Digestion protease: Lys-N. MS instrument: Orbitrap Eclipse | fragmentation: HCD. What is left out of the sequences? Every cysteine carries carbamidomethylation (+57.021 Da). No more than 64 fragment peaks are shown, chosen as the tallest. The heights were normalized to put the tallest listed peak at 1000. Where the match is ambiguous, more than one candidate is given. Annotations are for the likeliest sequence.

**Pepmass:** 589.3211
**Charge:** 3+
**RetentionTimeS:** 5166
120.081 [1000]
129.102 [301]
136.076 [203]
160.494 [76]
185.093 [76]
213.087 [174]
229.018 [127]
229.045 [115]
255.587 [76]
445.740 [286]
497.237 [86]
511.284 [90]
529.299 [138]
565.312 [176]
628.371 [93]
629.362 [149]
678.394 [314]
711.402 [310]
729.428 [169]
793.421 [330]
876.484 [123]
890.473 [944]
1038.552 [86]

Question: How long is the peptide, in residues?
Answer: It has 15 residues.

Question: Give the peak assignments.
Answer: 565.312 y4, 678.394 y5, 793.421 y6, 890.473 y7, 445.740 y7++, 529.299 b5, 628.371 b6, 876.484 b8, 511.284 b5-H2O, 711.402 b7-H2O, 185.093 int. PD-CO, 213.087 int. PD, 120.081 imm. F, 136.076 imm. Y

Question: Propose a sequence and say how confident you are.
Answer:
* KELSAVTFPDIIRNY - 0.99

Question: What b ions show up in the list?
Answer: b5, b6 and b8.

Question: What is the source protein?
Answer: Signal transducer and activator of transcription 1-alpha/beta (STAT1, P42224), residues 637 to 651.

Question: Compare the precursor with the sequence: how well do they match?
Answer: The computed m/z is 589.3210; the error is therefore +0.2 ppm.